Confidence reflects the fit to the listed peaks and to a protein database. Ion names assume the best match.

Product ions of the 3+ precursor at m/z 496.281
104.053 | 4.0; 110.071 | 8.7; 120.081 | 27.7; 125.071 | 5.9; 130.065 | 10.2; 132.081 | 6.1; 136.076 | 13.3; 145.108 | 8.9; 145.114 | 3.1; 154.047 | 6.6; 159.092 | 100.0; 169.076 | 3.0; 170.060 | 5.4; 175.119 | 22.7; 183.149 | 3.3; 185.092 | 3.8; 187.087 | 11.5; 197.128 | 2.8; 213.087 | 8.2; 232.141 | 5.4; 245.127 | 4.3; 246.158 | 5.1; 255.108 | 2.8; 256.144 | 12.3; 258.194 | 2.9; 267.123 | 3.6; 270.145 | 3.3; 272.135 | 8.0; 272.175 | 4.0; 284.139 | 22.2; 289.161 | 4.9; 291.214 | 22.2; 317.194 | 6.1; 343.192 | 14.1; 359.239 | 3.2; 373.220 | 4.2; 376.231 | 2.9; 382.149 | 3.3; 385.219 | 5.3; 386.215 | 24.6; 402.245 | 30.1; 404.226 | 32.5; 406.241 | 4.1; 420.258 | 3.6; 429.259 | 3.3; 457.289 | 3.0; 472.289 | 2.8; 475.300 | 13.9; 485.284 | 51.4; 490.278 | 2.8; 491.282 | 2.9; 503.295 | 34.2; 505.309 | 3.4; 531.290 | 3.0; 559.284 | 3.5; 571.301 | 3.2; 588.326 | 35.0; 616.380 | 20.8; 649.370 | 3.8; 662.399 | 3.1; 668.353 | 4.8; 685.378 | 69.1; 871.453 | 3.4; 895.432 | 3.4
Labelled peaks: 159.092 Imm-W; 685.378 y5+; 485.284 b4-H2O+; 588.326 y4+; 503.295 b4+; 404.226 b3+; 402.245 y3+; 386.215 b3-H2O+; 175.119 y1+; 284.139 internal WP; 616.380 b5+; 343.192 y5++; 475.300 a4+; 256.144 internal WP-CO; 145.108 whole tag; 272.135 y2-NH3+; 317.194 b2+; 385.219 y3-NH3+; 246.158 b1+; 289.161 y2+; 668.353 y5-NH3+; 871.453 y6+; 571.301 y4-NH3+; 376.231 a3+; 490.278 precursor-H2O+++
Sequence: (+144.10)-TASVLWPWINR
Confidence: high
Other possibilities: none
Molecular formula: C68[13C]3H107N18[15N]O16
Explained intensity: 71%
Backbone bonds with an ion: 10 of 10
Protein's organism: Mus musculus
Neutral mass: 1485.821 Da
Stretches of unproven order: none

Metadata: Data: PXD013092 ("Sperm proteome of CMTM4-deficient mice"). The sample analysed here came from Mus musculus. Sample details: material: sperm; itraq mix: Cmtm4 knockout and wild type. The digestion used trypsin. The peptides were measured on Q Exactive.